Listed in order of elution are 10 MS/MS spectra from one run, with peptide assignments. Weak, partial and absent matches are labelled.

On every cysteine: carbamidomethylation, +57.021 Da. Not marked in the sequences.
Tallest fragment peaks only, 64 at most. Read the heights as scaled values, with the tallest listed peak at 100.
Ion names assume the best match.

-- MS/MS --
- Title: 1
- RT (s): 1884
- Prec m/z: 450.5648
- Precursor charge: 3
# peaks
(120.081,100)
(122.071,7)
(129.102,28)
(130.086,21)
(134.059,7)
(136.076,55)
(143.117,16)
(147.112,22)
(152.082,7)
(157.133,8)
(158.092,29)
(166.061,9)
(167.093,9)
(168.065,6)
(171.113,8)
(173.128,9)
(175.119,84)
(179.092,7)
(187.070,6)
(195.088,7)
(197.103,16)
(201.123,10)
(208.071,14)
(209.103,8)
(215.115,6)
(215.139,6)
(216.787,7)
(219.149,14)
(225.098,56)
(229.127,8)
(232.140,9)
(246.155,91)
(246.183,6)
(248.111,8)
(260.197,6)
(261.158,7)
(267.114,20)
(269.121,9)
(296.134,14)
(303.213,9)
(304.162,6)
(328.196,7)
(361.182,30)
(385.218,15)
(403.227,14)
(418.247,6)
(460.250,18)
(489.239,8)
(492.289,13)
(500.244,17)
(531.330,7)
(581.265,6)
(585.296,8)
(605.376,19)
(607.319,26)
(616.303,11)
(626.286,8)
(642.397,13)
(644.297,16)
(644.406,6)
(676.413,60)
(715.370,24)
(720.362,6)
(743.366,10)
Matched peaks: 175.12 = y_1 | 232.14 = y_2 | 361.18 = y_3 | 489.24 = y_4 | 585.30 = b_5 | 158.09 = y_1-NH3 | 215.12 = y_2-NH3 | 269.12 = b_2-NH3 | 136.08 = imm. Y
Putative IDs: {"REIEGYLQEGR": 0.99}
Observed mass: 1348.673 Da
Probable second peptide in the scan: SHALFLGR, charge 2, m/z 450.76; its peaks: 225.10 = b_2 | 296.13 = b_3 | 492.29 = y_4 | 605.38 = y_5 | 676.41 = y_6

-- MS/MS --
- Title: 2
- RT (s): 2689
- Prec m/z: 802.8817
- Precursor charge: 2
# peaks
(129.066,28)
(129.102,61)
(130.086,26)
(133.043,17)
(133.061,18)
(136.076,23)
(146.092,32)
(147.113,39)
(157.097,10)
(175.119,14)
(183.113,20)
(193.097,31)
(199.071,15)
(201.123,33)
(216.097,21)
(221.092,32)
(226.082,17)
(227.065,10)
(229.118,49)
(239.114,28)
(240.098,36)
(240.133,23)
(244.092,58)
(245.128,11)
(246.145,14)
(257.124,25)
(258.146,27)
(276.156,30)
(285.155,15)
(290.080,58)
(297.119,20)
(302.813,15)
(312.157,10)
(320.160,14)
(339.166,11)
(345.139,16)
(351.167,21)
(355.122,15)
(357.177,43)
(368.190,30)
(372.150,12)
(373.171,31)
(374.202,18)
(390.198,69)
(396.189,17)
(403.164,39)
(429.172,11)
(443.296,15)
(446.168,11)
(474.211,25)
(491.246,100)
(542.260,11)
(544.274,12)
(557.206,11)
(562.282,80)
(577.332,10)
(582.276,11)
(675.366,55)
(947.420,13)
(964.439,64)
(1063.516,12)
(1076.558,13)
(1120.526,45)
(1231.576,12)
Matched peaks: 147.11 = y_1 | 276.16 = y_2 | 390.20 = y_3 | 491.25 = y_4 | 562.28 = y_5 | 675.37 = y_6 | 964.44 = y_8 | 1063.52 = y_9 | 1120.53 = y_10 | 229.12 = b_2 | 357.18 = b_3 | 542.26 = b_5 | 129.10 = y_1-H2O | 130.09 = y_1-NH3 | 258.15 = y_2-H2O | 373.17 = y_3-NH3 | 544.27 = y_5-H2O | 947.42 = y_8-NH3 | 339.17 = b_3-H2O | 201.12 = a_2 | 157.10 = GV internal | 216.10 = TN internal | 244.09 = DQ internal | 257.12 = QQ internal | 285.16 = QGV internal | 290.08 = CE internal | 345.14 = TNE internal | 372.15 = DQQ internal | 403.16 = CEL internal | 429.17 = DQQG internal | 446.17 = GVCE internal | 133.04 = imm. C(cam)
Putative IDs: {"LDQQGVCELATNEK": 0.99}
Observed mass: 1603.749 Da

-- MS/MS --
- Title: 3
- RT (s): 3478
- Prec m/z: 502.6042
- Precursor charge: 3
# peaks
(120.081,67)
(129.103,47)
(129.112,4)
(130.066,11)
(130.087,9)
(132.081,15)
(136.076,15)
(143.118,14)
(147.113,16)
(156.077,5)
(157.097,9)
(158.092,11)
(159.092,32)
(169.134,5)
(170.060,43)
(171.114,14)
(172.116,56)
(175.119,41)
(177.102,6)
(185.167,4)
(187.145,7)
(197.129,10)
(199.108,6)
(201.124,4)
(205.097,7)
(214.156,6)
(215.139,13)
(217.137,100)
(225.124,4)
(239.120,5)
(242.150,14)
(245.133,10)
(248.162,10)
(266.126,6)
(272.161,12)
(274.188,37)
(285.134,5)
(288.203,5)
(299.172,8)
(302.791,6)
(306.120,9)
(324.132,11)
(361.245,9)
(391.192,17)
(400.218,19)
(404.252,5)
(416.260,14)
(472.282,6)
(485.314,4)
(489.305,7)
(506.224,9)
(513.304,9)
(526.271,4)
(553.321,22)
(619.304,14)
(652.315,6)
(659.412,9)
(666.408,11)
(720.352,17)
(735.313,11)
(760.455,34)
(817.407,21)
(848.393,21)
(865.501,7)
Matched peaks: 175.12 = y_1 | 288.20 = y_2 | 416.26 = y_3 | 553.32 = y_4 | 666.41 = y_5 | 865.50 = y_7 | 324.13 = b_3 | 158.09 = y_1-NH3 | 306.12 = b_3-H2O | 120.08 = imm. F | 129.11 = imm. R
Putative IDs: {"ADHFGLAQLHQLR": 0.99}
Observed mass: 1504.791 Da
Probable second peptide in the scan: MITGIQITK, charge 2, m/z 502.79; its peaks: 147.11 = y_1 | 245.13 = b_2 | 248.16 = y_2 | 361.25 = y_3 | 489.31 = y_4 | 659.41 = y_6 | 760.46 = y_7

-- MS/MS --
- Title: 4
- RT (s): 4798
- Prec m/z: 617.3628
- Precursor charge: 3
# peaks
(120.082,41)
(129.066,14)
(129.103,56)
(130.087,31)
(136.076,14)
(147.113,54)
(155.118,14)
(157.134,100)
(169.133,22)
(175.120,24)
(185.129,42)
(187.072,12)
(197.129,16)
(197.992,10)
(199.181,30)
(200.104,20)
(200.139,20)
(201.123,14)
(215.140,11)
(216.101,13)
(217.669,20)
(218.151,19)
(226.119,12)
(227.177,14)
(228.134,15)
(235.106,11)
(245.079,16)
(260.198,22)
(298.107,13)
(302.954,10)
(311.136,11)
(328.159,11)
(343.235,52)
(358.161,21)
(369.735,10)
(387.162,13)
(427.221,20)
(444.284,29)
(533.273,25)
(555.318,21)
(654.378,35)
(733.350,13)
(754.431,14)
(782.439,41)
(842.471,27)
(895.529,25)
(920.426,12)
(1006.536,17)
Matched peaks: 147.11 = y_1 | 343.24 = y_3 | 444.28 = y_4 | 842.47 = y_8 | 555.32 = b_5 | 654.38 = b_6 | 782.44 = b_7 | 895.53 = b_8 | 754.43 = b_14++ | 129.10 = y_1-H2O | 130.09 = y_1-NH3 | 427.22 = PLTD internal
Putative IDs: {"KPLTDVQIIAQQATPVK": 0.99}
Observed mass: 1849.067 Da

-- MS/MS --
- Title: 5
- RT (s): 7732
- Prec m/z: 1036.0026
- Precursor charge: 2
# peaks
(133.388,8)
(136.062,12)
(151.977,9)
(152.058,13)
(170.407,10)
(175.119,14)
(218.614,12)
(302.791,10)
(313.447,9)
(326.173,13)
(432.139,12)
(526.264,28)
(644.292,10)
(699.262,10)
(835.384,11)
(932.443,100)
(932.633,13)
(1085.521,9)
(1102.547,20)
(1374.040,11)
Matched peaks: 175.12 = y_1 | 526.26 = y_4 | 835.38 = y_7 | 932.44 = y_8 | 1102.55 = y_10 | 644.29 = b_7 | 1085.52 = y_10-NH3 | 326.17 = DPL internal
Putative IDs: {"VLDGSGDPLDGLPPPDTSYR": 0.90}
Observed mass: 2069.991 Da

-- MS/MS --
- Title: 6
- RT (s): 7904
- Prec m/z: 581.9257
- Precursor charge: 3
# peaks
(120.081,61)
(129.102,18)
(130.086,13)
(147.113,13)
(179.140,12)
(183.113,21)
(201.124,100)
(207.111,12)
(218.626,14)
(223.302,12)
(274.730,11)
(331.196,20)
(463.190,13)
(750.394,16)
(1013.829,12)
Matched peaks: 147.11 = y_1 | 183.11 = y_3++ | 201.12 = b_2 | 129.10 = y_1-H2O | 130.09 = y_1-NH3 | 120.08 = imm. F
Putative IDs: {"SIFEGDWENWDAFK": 0.60, "something else": 0.40}
Observed mass: 1742.755 Da

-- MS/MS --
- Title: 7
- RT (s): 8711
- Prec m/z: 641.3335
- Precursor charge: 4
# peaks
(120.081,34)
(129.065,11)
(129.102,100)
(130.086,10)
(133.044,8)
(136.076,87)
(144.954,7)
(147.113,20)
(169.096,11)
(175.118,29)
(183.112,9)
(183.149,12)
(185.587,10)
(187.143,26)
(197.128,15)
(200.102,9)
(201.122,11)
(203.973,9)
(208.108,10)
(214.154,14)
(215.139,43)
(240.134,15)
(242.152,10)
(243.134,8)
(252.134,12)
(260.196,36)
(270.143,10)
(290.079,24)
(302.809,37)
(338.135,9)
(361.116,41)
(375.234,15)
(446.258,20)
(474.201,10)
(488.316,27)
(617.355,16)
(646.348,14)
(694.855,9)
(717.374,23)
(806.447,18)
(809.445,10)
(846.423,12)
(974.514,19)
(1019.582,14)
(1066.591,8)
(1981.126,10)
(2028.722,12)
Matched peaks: 147.11 = y_1 | 260.20 = y_2 | 446.26 = y_4 | 646.35 = y_6 | 717.37 = y_7 | 846.42 = y_8 | 974.51 = y_9 | 243.13 = b_2 | 129.10 = y_1-H2O | 130.09 = y_1-NH3 | 215.14 = a_2 | 252.13 = PAT-H2O internal | 270.14 = PAT internal | 361.12 = CEA internal | 474.20 = ICEA internal | 133.04 = imm. C(cam) | 136.08 = imm. Y
Putative IDs: {"LEKPATYAQICEAIKEAAEGELK": 0.90}
Observed mass: 2561.305 Da

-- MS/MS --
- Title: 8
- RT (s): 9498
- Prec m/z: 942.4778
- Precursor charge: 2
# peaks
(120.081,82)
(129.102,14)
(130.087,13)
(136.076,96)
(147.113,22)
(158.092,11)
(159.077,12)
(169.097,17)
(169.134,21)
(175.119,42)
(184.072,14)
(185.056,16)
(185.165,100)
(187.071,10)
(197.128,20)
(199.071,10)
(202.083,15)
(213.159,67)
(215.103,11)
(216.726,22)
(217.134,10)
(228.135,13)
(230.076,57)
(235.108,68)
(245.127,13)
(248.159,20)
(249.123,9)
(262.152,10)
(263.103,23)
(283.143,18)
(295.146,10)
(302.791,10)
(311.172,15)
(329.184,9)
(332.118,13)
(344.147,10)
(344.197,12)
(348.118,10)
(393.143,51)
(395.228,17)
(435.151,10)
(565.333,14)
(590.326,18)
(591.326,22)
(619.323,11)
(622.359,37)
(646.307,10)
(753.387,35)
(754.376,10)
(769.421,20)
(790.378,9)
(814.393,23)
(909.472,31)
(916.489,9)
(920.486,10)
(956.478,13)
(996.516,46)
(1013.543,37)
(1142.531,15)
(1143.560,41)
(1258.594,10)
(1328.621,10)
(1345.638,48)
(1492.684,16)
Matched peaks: 147.11 = y_1 | 248.16 = y_2 | 395.23 = y_3 | 565.33 = y_5 | 622.36 = y_6 | 769.42 = y_7 | 916.49 = y_8 | 1013.54 = y_9 | 213.16 = b_2 | 129.10 = y_1-H2O | 130.09 = y_1-NH3 | 996.52 = y_9-NH3 | 185.17 = a_2 | 228.14 = GGL internal | 344.15 = VDE internal | 619.32 = PFFGGL internal | 120.08 = imm. F
Putative IDs: {"VIVDESNNPFFGGLFTK": 0.99}
Observed mass: 1882.941 Da
Probable second peptide in the scan: DFDGINPVFFTTSQLGEAAPAYGNHR, charge 3, m/z 942.12; its peaks: 175.12 = y_1 | 263.10 = b_2 | 435.15 = b_4 | 646.31 = y_5 | 814.39 = y_7 | 1142.53 = y_11

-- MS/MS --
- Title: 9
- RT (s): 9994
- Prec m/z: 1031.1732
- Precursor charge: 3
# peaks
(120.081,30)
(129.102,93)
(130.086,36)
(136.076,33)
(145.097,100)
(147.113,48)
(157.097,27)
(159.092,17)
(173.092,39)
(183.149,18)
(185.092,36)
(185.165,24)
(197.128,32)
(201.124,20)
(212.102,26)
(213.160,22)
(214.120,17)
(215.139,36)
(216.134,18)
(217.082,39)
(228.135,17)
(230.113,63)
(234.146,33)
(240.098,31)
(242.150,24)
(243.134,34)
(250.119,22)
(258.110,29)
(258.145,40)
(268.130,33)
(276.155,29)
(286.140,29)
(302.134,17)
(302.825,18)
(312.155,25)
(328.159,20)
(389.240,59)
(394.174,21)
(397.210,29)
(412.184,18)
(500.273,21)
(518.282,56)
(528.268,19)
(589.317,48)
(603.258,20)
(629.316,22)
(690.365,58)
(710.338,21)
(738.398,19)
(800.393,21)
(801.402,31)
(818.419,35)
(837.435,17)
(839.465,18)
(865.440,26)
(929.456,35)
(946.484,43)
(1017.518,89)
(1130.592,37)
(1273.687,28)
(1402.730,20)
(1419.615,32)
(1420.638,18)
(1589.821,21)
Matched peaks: 147.11 = y_1 | 276.16 = y_2 | 389.24 = y_3 | 518.28 = y_4 | 589.32 = y_5 | 690.37 = y_6 | 818.42 = y_7 | 946.48 = y_8 | 1017.52 = y_9 | 1130.59 = y_10 | 173.09 = b_2 | 801.40 = b_8 | 129.10 = y_1-H2O | 130.09 = y_1-NH3 | 258.15 = y_2-H2O | 500.27 = y_4-H2O | 929.46 = y_8-NH3 | 145.10 = a_2 | 242.15 = a_3 | 157.10 = PS-CO internal | 185.09 = PS internal | 197.13 = TL-H2O internal | 201.12 = TV internal | 212.10 = QT-H2O internal | 215.14 = TL internal | 230.11 = QT internal | 240.10 = EQ-H2O internal | 243.13 = LE internal | 258.11 = EQ internal | 268.13 = PST-H2O internal | 286.14 = PST internal | 302.13 = TAE internal | 328.16 = AQQ internal | 528.27 = PSTLE internal | 629.32 = PSTLET internal | 120.08 = imm. F | 136.08 = imm. Y
Putative IDs: {"TAPSTLETVHFYDEIEQLAQQTAELEK": 0.90}
Observed mass: 3090.498 Da

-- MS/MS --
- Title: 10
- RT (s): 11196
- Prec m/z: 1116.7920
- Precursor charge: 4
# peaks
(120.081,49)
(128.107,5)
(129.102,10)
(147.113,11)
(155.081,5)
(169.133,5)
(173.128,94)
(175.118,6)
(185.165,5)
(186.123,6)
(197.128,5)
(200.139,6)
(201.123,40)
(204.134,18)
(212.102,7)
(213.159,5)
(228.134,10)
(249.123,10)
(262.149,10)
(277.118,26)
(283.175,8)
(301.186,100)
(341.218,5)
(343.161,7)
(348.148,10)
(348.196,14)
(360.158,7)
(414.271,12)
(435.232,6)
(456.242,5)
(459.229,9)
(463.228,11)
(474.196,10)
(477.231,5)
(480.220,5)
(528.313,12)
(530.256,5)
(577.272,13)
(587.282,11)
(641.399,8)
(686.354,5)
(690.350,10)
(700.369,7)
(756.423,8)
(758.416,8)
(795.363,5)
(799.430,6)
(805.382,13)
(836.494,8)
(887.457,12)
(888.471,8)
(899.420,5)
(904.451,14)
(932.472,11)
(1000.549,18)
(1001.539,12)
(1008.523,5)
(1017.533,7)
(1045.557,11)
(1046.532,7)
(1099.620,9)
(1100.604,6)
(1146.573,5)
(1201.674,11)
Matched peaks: 147.11 = y_1 | 204.13 = y_2 | 301.19 = y_3 | 414.27 = y_4 | 528.31 = y_5 | 641.40 = y_6 | 756.42 = y_7 | 887.46 = y_8 | 1000.55 = y_9 | 1099.62 = y_10 | 201.12 = b_2 | 477.23 = b_4 | 129.10 = y_1-H2O | 186.12 = y_2-H2O | 283.18 = y_3-H2O | 435.23 = y_8-H2O++ | 530.26 = b_5-H2O | 173.13 = a_2 | 155.08 = PG internal | 185.17 = IV-CO internal | 200.14 = NI-CO internal | 213.16 = IV internal | 228.13 = NI internal | 249.12 = FE-CO internal | 277.12 = FE internal | 341.22 = NIL internal | 343.16 = DIN internal | 360.16 = IMD internal | 456.24 = DINL internal | 459.23 = VIMD internal | 480.22 = HDIN internal | 120.08 = imm. F
Putative IDs: {"SIFEAEGYIVHEATDGNEMHNILSDHDINLVIMDINLPGK": 0.90}
Observed mass: 4463.139 Da

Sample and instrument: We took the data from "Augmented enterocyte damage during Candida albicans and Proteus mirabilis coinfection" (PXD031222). The study's record names Candida albicans and Proteus mirabilis HI4320. The study asks why coinfection of enterocytes with Candida albicans and Proteus mirabilis causes more host cell damage than either microbe alone. For proteomics, P. mirabilis was grown in plain cell culture medium (KBM) or in Candida-conditioned KBM (CCM) for 5 h. Bacterial pellets (proteome) and supernatants (secretome) were analysed to compare hemolysin HpmA abundance. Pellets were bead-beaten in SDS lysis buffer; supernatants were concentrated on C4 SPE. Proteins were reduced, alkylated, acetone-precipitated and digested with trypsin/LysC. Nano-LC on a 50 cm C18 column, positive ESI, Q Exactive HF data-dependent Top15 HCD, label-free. Recorded for this sample: strain: HI4320; medium: KBM cell culture medium; treatment: none (unconditioned medium); time: 5 h. The digestion used trypsin. The instrument was Q Exactive HF.